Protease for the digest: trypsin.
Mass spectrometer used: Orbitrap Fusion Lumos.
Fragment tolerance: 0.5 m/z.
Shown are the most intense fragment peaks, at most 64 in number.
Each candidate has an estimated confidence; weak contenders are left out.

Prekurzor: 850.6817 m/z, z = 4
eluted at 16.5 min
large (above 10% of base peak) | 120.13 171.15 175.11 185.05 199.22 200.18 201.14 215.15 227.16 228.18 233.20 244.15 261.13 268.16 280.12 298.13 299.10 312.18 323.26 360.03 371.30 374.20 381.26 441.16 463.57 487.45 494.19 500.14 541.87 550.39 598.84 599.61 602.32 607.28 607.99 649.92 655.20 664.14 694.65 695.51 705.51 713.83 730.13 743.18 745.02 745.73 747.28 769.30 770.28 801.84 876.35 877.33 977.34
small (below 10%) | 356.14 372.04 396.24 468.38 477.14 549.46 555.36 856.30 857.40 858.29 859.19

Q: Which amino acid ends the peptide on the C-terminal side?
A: Arginine (R).

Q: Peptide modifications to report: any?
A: Yes. To report: carbamidomethylation on C25.

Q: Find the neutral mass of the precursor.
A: The neutral mass is 3398.698 Da, from (m/z − 1.00728) × 4.

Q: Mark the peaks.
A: 175.11 (y1), 312.18 (y2), 500.14 (y4), 747.28 (y6), 876.35 (y7), 977.34 (y8), 694.65 (y12^2+), 745.02 (y13^2+), 801.84 (y14^2+), 356.14 (b3), 769.30 (b6), 856.30 (b7), 607.28 (b10^2+), 664.14 (b11^2+), 396.24 (y3-NH3), 200.18 (a2), 858.29 (y15^2+ or y7-H2O), 120.13 (imm(F))

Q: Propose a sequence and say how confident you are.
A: NLQEHFSNQDLVFLLLTPSIITESC(+57.02)STHR (confidence 0.99)

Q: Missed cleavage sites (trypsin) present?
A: No missed cleavages.

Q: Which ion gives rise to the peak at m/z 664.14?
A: For m/z 664.14, the assignment is b11^2+: the first 11 residues (NLQEHFSNQDL), charge 2+.

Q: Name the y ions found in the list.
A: y1, y2, y4, y6, y7, y8, y12, y13 and y14.